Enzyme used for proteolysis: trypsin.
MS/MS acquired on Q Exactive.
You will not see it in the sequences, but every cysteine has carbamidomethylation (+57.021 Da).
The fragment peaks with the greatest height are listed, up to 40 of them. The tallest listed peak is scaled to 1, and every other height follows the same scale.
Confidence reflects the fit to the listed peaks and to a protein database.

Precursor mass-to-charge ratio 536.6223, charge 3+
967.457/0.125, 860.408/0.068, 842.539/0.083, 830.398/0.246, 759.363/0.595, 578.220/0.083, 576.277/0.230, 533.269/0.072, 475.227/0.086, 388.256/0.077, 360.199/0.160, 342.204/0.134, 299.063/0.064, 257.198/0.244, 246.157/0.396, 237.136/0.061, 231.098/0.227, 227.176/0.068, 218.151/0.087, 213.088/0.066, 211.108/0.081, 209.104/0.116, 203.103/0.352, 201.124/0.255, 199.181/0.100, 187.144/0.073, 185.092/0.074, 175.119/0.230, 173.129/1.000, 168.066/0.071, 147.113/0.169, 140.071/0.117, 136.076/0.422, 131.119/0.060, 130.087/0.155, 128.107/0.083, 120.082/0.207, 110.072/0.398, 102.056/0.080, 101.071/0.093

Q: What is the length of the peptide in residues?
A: 15 amino acid residues.

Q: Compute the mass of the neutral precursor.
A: (m/z − 1.00728) × 3 = 1606.845 Da.

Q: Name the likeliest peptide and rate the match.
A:
* SILLDVHAPEATDAR, probability 0.99

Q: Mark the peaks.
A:
173.129: a2
759.363: y7
110.072: imm H
246.157: y2
201.124: b2
830.398: y8
175.119: y1
342.204: int(LLD)
967.457: y9
209.104: int(HA)
199.181: int(IL-CO)
475.227: y9-H2O 2+
102.056: imm E
533.269: y5
227.176: int(IL)
237.136: int(VH)

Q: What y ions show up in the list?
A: y1, y2, y5, y7, y8 and y9.

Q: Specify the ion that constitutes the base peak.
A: m/z 173.129: a2, the first 2 residues (SI), charge 1+, minus CO.

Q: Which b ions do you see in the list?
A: b2.

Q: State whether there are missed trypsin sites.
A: Zero.